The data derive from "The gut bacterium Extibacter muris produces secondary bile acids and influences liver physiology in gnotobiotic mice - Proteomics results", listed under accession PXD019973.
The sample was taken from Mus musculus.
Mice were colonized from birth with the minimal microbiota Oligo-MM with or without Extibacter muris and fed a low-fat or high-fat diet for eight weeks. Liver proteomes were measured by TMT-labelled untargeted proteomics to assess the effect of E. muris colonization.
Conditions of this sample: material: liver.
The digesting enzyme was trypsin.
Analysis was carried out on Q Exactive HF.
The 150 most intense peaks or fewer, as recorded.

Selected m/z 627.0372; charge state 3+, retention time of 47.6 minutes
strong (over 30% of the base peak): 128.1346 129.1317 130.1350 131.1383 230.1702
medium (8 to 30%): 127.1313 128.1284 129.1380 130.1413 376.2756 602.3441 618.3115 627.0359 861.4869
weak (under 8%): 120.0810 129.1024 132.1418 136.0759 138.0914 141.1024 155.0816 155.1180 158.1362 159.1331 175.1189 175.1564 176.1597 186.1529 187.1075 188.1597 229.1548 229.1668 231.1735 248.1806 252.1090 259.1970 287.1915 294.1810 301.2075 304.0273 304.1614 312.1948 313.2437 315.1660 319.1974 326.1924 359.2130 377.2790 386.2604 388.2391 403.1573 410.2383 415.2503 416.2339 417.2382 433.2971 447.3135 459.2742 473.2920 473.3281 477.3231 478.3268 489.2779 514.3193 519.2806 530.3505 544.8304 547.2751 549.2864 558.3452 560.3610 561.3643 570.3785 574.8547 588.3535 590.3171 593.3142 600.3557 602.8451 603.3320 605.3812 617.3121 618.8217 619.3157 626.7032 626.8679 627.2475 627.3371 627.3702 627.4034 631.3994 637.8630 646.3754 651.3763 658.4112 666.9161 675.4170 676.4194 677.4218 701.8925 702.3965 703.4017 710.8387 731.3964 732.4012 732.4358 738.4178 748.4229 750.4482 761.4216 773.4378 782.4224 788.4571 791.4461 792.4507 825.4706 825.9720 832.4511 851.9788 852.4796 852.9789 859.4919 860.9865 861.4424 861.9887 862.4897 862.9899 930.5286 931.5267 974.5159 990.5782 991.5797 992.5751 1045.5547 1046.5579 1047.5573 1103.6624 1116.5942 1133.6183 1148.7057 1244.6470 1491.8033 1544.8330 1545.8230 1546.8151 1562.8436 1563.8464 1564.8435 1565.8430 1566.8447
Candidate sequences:
  [TMT6plex]-GEMAIK[TMT6plex]DAQTK[TMT6plex] 0.99
Modifications: a TMT 6/10/11-plex tag on the N-terminus, a TMT 6/10/11-plex tag on K6 and a TMT 6/10/11-plex tag on K11; Share of listed intensity explained: 79%; Backbone bonds with an ion: 10 of 10; Source protein: Keratin, type II cytoskeletal 8 (Krt8, P11679); Position in protein: 348-358; Organism: Mus musculus; Measured neutral mass: 1878.090 Da; Stretches of unproven order: none
Marked peaks: y1 = 376.2756; y2 = 477.3231; y3 = 605.3812; y4 = 676.4194; y5 = 791.4461; y6 = 1148.7057; y6^2 = 574.8547; y7^2 = 631.3994; y8^2 = 666.9161; y9^2 = 732.4358; b1 = 287.1915; b2 = 416.2339; b3 = 547.2751; b4 = 618.3115; b5 = 731.3964; b6^2 = 544.8304; b7^2 = 602.3441; b8^2 = 637.8630; b9^2 = 701.8925; y3-NH3 = 588.3535; y4-H2O = 658.4112; y5-H2O = 773.4378; a1 = 259.1970; a2 = 388.2391; a3 = 519.2806; a4 = 590.3171; a5 = 703.4017; parent^3 = 627.0359; intact tag = 230.1702; reporter ion = 127.1313; reporter ion = 128.1284; reporter ion = 128.1346; reporter ion = 129.1317; reporter ion = 129.1380; reporter ion = 130.1350; reporter ion = 130.1413; reporter ion = 131.1383; reporter ion+i = 132.1418; intact tag+i = 231.1735; y1+i = 377.2790; b2+i = 417.2382; y2+i = 478.3268; b7^2+i = 602.8451; b4+i = 619.3157; parent^3+i = 627.3702; y4+i = 677.4218; b9^2+i = 702.3965; b5+i = 732.4012; y5+i = 792.4507